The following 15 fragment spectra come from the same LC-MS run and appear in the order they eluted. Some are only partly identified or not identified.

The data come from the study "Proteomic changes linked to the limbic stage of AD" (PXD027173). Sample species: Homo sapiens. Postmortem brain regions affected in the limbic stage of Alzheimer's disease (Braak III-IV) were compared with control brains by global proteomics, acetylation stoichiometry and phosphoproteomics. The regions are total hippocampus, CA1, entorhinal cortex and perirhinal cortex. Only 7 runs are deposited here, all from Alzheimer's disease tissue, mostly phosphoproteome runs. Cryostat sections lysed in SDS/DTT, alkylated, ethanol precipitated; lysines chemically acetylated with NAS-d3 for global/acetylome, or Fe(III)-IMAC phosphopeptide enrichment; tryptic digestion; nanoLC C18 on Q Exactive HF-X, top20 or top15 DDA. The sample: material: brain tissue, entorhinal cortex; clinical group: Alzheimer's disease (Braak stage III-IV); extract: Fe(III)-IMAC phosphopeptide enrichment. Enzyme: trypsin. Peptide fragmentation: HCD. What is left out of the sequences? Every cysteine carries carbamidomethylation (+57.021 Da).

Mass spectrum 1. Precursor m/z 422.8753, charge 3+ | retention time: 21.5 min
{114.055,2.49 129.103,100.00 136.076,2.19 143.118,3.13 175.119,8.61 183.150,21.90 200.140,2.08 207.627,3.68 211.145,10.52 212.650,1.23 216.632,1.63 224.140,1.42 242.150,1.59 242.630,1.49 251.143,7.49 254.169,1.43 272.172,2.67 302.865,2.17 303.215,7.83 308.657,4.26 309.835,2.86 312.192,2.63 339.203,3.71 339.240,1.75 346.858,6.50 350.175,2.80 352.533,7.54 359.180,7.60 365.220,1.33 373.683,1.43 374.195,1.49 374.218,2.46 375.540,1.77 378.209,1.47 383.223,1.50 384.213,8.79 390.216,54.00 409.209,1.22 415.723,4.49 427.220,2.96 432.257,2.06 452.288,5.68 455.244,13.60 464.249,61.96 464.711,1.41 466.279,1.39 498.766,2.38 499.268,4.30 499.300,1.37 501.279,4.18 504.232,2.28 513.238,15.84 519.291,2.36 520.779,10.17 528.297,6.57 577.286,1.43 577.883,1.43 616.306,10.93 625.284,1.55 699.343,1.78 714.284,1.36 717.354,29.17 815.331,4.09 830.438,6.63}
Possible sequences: {"[Acetyl]-AKPLTDS[Phospho]EKR": "confident"}
Mass error: +1.9 ppm
Protein: Glycogen phosphorylase, brain form (PYGB, P11216)
Organism: Homo sapiens
Interpreted peaks:
114.06  b(1)
175.12  y(1)
183.15  internal PL-28
207.63  y(3)-18^2+
211.15  internal PL
216.63  y(3)^2+
224.14  b(2)-18
242.15  b(2)
251.14  y(4)-98^2+
303.22  y(2)
308.66  y(5)-98^2+
312.19  internal PLT
339.20  b(3)
339.24  internal KPL
359.18  y(6)-98^2+
390.22  p-98^3+
415.72  y(7)-98^2+
427.22  internal PLTD
432.26  y(3)
452.29  b(4)
464.25  y(8)-98^2+
464.71  y(7)^2+
501.28  y(4)-98
504.23  y(8)-18^2+
513.24  y(8)^2+
528.30  y(9)-98^2+
577.29  y(9)^2+
616.31  y(5)-98
714.28  y(5)
717.35  y(6)-98
815.33  y(6)
830.44  y(7)-98

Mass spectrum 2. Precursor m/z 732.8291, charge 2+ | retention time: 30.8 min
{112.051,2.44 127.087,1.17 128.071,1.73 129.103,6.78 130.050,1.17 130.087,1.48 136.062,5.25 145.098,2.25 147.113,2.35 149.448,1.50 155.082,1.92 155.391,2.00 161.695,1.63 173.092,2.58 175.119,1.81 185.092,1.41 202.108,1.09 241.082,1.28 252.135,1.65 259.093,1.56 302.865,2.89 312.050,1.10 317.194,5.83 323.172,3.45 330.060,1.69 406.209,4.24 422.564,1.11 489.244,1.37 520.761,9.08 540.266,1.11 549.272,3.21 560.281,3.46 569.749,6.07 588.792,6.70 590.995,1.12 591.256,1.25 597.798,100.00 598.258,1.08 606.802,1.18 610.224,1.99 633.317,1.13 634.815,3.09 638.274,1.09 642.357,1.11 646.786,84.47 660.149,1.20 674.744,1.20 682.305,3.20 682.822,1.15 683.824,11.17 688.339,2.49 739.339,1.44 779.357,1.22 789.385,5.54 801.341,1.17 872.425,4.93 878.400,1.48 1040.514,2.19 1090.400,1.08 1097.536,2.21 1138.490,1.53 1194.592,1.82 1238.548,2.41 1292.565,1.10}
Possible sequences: {"TAPGPAT[Phospho]TQAGDAAR": "confident"}
Mass error: +2.1 ppm
Protein: Synaptogyrin-3 (SYNGR3, O43761)
Organism: Homo sapiens
Interpreted peaks:
145.10  a(2)
155.08  b(2)-18
173.09  b(2)
175.12  y(1)
252.14  b(3)-18
317.19  y(3)
323.17  internal APGP
406.21  b(5)-18
489.24  y(5)
520.76  y(11)-98^2+
549.27  y(12)-98^2+
560.28  y(6)
569.75  y(11)^2+
597.80  y(13)-98^2+
598.26  y(12)^2+
633.32  y(14)-98^2+
638.27  y(13)-17^2+
646.79  y(13)^2+
682.31  y(14)^2+
688.34  y(7)
789.39  y(8)
872.43  y(9)-98
1040.51  y(11)-98
1097.54  y(12)-98
1138.49  y(11)
1194.59  y(13)-98
1292.57  y(13)

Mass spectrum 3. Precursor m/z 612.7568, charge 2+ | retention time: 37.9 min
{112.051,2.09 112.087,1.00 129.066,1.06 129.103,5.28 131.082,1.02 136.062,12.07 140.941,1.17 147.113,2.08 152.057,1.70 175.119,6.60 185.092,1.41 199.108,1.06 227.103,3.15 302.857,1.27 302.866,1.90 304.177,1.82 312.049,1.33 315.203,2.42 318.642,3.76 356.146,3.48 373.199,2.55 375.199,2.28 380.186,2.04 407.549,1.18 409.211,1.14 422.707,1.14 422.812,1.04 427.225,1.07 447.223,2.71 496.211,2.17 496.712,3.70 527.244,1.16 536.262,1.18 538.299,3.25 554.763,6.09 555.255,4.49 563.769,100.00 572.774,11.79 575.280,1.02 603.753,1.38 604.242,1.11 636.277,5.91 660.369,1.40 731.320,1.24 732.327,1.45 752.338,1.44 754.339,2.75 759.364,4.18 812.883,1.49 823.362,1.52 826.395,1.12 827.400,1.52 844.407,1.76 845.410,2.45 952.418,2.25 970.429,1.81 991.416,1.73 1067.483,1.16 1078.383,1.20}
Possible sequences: {"RFS[Phospho]YSEAER": "confident"}
Mass error: +1.5 ppm
Protein: Long-chain fatty acid transport protein 3 (SLC27A3, Q5K4L6)
Organism: Homo sapiens
Interpreted peaks:
112.09  R-17 immonium
175.12  y(1)
304.18  b(2)
373.20  b(3)-98
375.20  y(3)
536.26  b(4)-98
563.77  p-98^2+
603.75  p-18^2+
604.24  p-17^2+
752.34  b(6)-98
754.34  y(6)
823.36  b(7)-98
952.42  b(8)-98
970.43  y(8)-98

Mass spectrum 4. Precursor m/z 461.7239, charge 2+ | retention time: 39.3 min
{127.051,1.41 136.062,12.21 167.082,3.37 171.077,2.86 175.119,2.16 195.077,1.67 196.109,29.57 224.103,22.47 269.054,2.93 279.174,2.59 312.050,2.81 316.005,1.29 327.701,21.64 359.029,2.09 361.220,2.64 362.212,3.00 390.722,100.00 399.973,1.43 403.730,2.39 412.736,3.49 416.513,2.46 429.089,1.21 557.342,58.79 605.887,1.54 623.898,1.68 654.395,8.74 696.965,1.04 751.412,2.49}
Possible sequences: {"TS[Phospho]PPVSVR": "confident"}
Mass error: +1.2 ppm
Protein: Syntaphilin (SNPH, O15079)
Organism: Homo sapiens
Interpreted peaks:
171.08  b(2)-98
175.12  y(1)
269.05  b(2)
279.17  y(5)^2+
327.70  y(6)^2+
361.22  y(3)
362.21  y(7)-98^2+
412.74  p-98^2+
557.34  y(5)
654.40  y(6)

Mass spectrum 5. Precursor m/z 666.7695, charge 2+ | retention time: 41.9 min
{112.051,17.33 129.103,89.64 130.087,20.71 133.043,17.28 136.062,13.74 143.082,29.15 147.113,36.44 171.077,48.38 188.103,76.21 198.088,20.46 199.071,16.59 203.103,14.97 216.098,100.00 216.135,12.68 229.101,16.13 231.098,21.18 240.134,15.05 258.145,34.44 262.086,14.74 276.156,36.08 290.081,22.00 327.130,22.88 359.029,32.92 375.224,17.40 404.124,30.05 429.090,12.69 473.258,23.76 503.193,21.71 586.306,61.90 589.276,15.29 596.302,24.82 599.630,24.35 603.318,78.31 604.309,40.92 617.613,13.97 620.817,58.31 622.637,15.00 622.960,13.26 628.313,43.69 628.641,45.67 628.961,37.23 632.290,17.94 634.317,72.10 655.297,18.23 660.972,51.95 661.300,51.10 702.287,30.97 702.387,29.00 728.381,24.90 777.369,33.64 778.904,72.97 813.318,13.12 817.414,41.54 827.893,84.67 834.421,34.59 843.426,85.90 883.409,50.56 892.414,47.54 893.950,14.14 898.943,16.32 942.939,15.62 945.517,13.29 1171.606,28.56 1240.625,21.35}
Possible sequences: {"CENVQPS[Phospho]GSFK": "possible", "CENVQPSGS[Phospho]FK": "possible"}
Too few site-determining ions to place the modification firmly.
Protein: Serine dehydratase-like (SDSL, Q96GA7)
Organism: Homo sapiens
Interpreted peaks (best match):
129.10  y(1)-18
130.09  y(1)-17
133.04  a(1)
147.11  y(1)
262.09  a(2)
290.08  b(2)
404.12  b(3)
503.19  b(4)
604.31  y(6)-98
702.29  y(6)
813.32  y(7)-17

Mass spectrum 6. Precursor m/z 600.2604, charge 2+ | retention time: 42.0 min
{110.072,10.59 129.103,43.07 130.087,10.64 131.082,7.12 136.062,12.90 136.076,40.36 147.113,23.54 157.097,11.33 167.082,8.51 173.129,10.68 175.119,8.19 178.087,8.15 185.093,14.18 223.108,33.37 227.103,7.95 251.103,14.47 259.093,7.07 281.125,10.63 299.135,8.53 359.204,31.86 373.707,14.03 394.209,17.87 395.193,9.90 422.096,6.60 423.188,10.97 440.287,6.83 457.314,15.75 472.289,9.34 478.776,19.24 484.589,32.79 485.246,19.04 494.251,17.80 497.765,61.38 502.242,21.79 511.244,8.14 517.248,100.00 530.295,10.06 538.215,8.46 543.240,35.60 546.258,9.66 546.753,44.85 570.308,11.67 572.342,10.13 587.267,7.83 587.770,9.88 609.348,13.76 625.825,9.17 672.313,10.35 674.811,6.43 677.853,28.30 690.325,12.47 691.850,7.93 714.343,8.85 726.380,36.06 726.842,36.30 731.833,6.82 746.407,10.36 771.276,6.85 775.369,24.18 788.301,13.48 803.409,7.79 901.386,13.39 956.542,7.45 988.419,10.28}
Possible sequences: {"GGPSLCSS[Phospho]QVK": "possible", "GGPSLCS[Phospho]SQVK": "possible"}
Too few site-determining ions to place the modification firmly.
Protein: Inositol-trisphosphate 3-kinase B (ITPKB, P27987)
Organism: Homo sapiens
Interpreted peaks (best match):
129.10  y(1)-18
130.09  y(1)-17
147.11  y(1)
281.13  b(4)-18
299.14  b(4)
394.21  b(5)-18
494.25  y(9)-98^2+
530.30  y(5)-98
543.24  y(9)^2+
690.33  y(6)-98
771.28  y(6)-17
788.30  y(6)
803.41  y(7)-98
901.39  y(7)
988.42  y(8)

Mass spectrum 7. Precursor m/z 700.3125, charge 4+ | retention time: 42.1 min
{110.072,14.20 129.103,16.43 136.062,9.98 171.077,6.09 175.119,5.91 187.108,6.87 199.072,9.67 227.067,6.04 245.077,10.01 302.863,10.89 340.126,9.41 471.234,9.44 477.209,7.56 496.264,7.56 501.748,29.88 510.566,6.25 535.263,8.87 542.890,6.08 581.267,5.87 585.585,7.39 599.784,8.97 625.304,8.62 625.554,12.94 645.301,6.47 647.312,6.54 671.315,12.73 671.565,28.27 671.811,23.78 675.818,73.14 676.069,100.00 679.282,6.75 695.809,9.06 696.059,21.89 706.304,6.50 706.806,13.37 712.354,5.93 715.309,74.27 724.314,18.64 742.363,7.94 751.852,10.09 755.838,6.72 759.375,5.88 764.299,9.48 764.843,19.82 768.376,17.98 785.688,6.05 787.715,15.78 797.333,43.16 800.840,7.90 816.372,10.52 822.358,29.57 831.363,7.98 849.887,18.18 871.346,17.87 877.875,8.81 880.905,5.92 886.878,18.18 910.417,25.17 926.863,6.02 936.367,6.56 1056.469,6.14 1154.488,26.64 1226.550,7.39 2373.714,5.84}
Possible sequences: {"DSHHTLLHQEGMSVGS[Phospho]PHGSQPHSR": "likely", "DSHHTLLHQEGMS[Phospho]VGSPHGSQPHSR": "unlikely"}
Too few site-determining ions to place the modification firmly.
Protein: DmX-like protein 2 (DMXL2, Q8TDJ6)
Organism: Homo sapiens
Interpreted peaks (best match):
110.07  H immonium
175.12  y(1)
340.13  b(3)
471.23  b(8)^2+
496.26  y(4)
501.75  y(9)^2+
535.26  b(9)^2+
599.78  b(10)^2+
675.82  p-98^4+
676.07  p-98^4+ isotope
695.81  p-18^4+
696.06  p-17^4+
706.81  y(13)^2+
751.85  y(15)-98^2+
768.38  y(7)
800.84  y(15)^2+
816.37  y(16)-98^2+
849.89  b(16)-98^2+

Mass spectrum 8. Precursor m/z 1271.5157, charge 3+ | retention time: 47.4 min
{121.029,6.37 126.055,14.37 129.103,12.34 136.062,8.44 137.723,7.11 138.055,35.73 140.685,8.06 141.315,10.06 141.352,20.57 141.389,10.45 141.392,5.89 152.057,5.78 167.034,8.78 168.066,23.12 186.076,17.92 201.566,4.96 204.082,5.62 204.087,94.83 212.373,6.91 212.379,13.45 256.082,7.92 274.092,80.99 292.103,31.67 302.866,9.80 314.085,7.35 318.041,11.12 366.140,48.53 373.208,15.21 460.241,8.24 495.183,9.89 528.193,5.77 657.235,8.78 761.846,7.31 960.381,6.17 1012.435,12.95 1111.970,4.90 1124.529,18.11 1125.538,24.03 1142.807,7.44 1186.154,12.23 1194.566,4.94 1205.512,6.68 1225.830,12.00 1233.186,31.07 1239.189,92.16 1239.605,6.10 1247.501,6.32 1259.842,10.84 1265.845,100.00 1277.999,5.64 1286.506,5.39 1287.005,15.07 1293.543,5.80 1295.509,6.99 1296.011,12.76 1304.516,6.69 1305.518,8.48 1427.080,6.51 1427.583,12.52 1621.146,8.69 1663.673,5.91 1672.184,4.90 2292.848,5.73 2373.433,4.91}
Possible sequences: {"EEEGKEEEGGEEEEAEGGEEETKS[Phospho]PPAEEAASPEK": "possible"}
Interpreted peaks:
129.10  y(1)-18
373.21  y(3)
460.24  y(4)
960.38  b(8)
1111.97  y(21)^2+
1125.54  y(11)
1194.57  y(12)-98
1265.85  p-17^3+
1295.51  b(24)-98^2+
1296.01  b(24)-98^2+ isotope
1427.08  y(27)^2+
1427.58  y(27)^2+ isotope

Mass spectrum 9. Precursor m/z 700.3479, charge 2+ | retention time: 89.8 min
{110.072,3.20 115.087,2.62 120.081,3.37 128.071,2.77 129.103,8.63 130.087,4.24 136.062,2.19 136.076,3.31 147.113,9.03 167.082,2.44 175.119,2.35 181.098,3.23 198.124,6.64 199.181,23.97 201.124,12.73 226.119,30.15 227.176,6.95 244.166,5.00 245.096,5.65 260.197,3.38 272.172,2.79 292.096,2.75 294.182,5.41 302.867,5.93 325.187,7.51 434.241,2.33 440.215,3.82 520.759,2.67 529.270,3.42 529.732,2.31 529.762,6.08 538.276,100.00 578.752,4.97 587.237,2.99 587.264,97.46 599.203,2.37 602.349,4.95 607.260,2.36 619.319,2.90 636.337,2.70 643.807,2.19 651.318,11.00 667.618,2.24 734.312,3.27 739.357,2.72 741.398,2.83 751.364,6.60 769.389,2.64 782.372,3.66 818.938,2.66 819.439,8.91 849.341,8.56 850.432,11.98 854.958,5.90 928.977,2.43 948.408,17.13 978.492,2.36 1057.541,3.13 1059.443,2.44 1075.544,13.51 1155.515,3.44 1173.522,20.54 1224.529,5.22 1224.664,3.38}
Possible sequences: {"LLPQVDT[Phospho]TGTFK": "unlikely", "LLPQVDTTGT[Phospho]FK": "unlikely", "LLPQVDTT[Phospho]GTFK": "unlikely"}
Too few site-determining ions to place the modification firmly.
Protein: Long-chain fatty acid transport protein 1 (SLC27A1, Q6PCB7)
Organism: Homo sapiens
Interpreted peaks (best match):
120.08  F immonium
129.10  y(1)-18
130.09  y(1)-17
147.11  y(1)
198.12  internal PQ-28
199.18  a(2)
226.12  internal PQ
227.18  b(2)
294.18  y(2)
325.19  internal PQV
434.24  y(4)-18
440.22  internal PQVD
529.73  y(9)-18^2+
538.28  y(10)-98^2+
578.75  y(10)-17^2+
587.26  y(10)^2+
636.34  y(6)-98
643.81  y(11)^2+
734.31  y(6)
751.36  y(7)-98
849.34  y(7)
850.43  y(8)-98
948.41  y(8)
978.49  y(9)-98
1059.44  y(9)-17
1075.54  y(10)-98
1155.52  y(10)-18
1173.52  y(10)

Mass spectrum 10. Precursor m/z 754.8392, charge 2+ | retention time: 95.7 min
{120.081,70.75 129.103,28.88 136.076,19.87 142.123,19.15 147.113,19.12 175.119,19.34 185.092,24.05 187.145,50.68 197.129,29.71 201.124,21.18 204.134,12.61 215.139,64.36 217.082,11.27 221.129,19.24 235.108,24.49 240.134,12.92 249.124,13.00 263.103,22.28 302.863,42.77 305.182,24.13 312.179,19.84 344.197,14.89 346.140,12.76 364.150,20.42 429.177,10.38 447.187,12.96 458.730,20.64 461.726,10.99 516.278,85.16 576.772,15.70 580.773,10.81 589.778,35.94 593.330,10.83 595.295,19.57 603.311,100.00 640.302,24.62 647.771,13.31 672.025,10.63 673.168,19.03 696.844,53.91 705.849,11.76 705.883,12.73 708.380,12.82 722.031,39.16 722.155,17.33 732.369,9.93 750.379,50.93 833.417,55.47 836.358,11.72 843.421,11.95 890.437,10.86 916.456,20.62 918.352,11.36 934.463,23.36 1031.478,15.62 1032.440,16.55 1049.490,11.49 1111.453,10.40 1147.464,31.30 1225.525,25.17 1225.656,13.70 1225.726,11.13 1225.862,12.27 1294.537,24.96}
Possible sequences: {"LTFDTT[Phospho]FSPNTGK": "likely", "LTFDT[Phospho]TFSPNTGK": "unlikely"}
Too few site-determining ions to place the modification firmly.
Protein: Non-selective voltage-gated ion channel VDAC2 (VDAC2, P45880)
Organism: Homo sapiens
Interpreted peaks (best match):
120.08  F immonium
129.10  y(1)-18
147.11  y(1)
185.09  internal SP
187.15  a(2)
197.13  b(2)-18
204.13  y(2)
215.14  b(2)
217.08  internal DT
221.13  internal TF-28
235.11  internal FS
249.12  internal TF
263.10  internal FD
305.18  y(3)
344.20  b(3)-18
346.14  internal TFD-18
364.15  internal TFD
516.28  y(5)
603.31  y(6)
647.77  y(11)^2+
705.85  p-98^2+
732.37  y(7)-18
750.38  y(7)
833.42  y(8)-98
934.46  y(9)-98
1032.44  y(9)
1049.49  y(10)-98
1147.46  y(10)
1294.54  y(11)

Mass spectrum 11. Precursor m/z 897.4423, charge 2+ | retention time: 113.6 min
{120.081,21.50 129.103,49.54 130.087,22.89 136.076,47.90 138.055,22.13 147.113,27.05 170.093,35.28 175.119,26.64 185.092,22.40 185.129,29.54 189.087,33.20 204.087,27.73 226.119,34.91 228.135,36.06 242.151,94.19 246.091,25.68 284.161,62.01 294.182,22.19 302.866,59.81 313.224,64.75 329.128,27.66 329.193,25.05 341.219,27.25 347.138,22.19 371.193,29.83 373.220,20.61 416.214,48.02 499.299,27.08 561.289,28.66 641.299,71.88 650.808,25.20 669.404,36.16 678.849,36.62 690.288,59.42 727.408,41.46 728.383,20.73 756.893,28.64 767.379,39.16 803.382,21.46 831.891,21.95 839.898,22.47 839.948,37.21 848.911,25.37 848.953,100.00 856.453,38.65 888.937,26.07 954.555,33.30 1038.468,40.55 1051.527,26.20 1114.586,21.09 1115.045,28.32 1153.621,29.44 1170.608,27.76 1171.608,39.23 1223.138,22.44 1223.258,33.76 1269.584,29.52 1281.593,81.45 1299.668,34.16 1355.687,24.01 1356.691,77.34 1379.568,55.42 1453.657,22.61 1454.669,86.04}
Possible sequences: {"ALGVGGAGCGVQGLAS[Phospho]LAR": "probable"}
Mass error: +2.5 ppm
Protein: F-box only protein 41 (FBXO41, Q8TF61)
Organism: Homo sapiens
Interpreted peaks:
175.12  y(1)
185.13  b(2)
242.15  b(3)
313.22  a(4)
341.22  b(4)
499.30  y(5)-98
669.40  y(7)-98
767.38  y(7)
888.94  p-17^2+
1051.53  y(10)
1170.61  y(12)-98
1171.61  y(12)-98 isotope
1355.69  y(15)-98
1453.66  y(15)

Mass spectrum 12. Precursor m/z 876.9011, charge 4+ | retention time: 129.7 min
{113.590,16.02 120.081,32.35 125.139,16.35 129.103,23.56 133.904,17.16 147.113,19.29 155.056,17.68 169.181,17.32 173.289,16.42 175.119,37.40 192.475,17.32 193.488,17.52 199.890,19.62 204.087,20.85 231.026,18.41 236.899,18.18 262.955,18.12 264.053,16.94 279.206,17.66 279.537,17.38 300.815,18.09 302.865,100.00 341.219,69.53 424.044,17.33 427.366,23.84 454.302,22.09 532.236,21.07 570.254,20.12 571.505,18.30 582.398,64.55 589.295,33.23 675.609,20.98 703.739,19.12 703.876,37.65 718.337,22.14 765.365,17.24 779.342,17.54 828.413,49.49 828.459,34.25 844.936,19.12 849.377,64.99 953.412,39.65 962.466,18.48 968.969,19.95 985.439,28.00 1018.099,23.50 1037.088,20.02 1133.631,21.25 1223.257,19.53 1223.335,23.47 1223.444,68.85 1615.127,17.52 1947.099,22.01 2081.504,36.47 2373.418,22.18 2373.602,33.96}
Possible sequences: {"KLGGLLPPGGEGGPEATVVS[Phospho]DEDEAAEMEDEAVR": "unlikely", "KLGGLLPPGGEGGPEAT[Phospho]VVSDEDEAAEMEDEAVR": "unlikely"}
Too few site-determining ions to place the modification firmly.
Interpreted peaks (best match):
175.12  y(1)
582.40  b(6)
589.30  y(5)
718.34  y(6)
849.38  y(7)
1133.63  b(13)

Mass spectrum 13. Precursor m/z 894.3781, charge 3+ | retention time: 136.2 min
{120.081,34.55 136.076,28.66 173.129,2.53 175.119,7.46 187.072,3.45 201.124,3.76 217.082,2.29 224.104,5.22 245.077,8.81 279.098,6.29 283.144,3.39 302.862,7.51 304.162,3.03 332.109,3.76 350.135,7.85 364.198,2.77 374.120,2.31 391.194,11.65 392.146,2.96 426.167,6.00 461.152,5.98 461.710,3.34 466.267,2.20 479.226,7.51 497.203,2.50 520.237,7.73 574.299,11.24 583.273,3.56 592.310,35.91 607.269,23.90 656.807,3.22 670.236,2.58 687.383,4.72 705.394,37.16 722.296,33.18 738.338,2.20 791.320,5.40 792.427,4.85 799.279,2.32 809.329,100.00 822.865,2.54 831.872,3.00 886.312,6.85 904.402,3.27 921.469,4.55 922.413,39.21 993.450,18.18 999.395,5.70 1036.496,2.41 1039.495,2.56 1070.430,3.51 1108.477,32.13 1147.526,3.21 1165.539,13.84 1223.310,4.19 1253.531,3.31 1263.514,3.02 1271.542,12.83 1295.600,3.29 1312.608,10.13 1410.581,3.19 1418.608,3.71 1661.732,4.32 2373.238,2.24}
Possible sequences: {"GSPPAS[Phospho]ILSEDEFYDALSDSESER": "possible", "GS[Phospho]PPASILSEDEFYDALSDSESER": "possible"}
Too few site-determining ions to place the modification firmly.
Protein: Oxysterol-binding protein-related protein 1 (OSBPL1A, Q9BXW6)
Organism: Homo sapiens
Interpreted peaks (best match):
120.08  F immonium
136.08  Y immonium
173.13  internal LS-28
175.12  y(1)
187.07  internal DA
201.12  internal LS
217.08  internal SE
224.10  b(3)-18
245.08  internal ED
279.10  internal YD
304.16  y(2)
332.11  internal SED
350.14  internal YDA
374.12  internal EDE
391.19  y(3)
392.15  internal DEF
426.17  internal FYD
461.15  internal SEDE
461.71  y(8)^2+
479.23  b(6)-98
497.20  internal FYDA
520.24  y(4)
592.31  b(7)-98
607.27  y(5)
705.39  b(8)-98
722.30  y(6)
791.32  y(7)-18
792.43  b(9)-98
809.33  y(7)
904.40  y(8)-18
921.47  b(10)-98
922.41  y(8)
993.45  y(9)
1036.50  b(11)-98
1108.48  y(10)
1165.54  b(12)-98
1253.53  y(11)-18
1263.51  b(12)
1271.54  y(11)
1312.61  b(13)-98
1410.58  b(13)
1418.61  y(12)
1661.73  b(16)-98

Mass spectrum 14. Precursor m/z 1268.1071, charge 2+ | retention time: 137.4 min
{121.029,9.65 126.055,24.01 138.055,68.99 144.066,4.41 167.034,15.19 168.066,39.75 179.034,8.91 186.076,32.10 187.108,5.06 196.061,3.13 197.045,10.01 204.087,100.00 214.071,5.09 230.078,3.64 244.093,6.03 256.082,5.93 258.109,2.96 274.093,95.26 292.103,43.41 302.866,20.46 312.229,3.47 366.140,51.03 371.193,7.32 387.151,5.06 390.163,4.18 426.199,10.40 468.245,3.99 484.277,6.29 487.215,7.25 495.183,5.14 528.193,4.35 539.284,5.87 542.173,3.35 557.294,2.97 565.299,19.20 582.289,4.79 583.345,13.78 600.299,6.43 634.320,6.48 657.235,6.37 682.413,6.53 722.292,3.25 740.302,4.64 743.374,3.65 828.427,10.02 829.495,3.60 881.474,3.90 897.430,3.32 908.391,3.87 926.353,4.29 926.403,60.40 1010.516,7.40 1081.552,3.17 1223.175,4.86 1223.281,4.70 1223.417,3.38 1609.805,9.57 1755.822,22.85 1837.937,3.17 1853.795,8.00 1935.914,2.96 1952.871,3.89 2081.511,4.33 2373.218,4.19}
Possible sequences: {"GDVVLVVPSDS[Phospho]EADQDAGWLVGVK": "unlikely", "GDVVLVVPS[Phospho]DSEADQDAGWLVGVK": "unlikely"}
Too few site-determining ions to place the modification firmly.
Interpreted peaks (best match):
371.19  b(4)
484.28  b(5)
583.35  b(6)
682.41  b(7)
829.50  y(8)
1755.82  y(17)-98
1853.80  y(17)
1952.87  y(18)

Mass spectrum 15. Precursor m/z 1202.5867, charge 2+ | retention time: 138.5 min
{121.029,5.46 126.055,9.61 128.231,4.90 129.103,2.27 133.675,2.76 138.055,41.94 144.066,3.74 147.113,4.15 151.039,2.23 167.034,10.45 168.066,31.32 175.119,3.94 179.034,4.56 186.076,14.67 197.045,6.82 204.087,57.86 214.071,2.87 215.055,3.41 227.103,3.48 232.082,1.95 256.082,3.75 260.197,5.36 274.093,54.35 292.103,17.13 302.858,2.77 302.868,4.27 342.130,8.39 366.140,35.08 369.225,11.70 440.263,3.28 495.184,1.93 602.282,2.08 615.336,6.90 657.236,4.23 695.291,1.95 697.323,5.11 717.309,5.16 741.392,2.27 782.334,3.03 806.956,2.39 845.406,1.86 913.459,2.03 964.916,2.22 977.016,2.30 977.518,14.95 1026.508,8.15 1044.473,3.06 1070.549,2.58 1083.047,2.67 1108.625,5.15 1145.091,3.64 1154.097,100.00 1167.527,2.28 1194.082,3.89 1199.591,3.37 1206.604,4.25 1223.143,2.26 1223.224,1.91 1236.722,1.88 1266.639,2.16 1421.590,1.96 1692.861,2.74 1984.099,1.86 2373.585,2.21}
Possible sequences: {"[Gln->pyro-Glu]-QEIPEDFLDKPTLLS[Phospho]PEELK": "probable"}
Mass error: +3.7 ppm
Protein: E3 ubiquitin-protein ligase RNF146 (RNF146, Q9NTX7)
Organism: Homo sapiens
Interpreted peaks:
129.10  y(1)-18
147.11  y(1)
260.20  y(2)
615.34  y(5)
695.29  b(6)
782.33  y(6)
977.02  y(17)-98^2+
1108.63  y(10)-98
1194.08  p-17^2+
1206.60  y(10)
1236.72  y(11)-98
1692.86  y(14)-17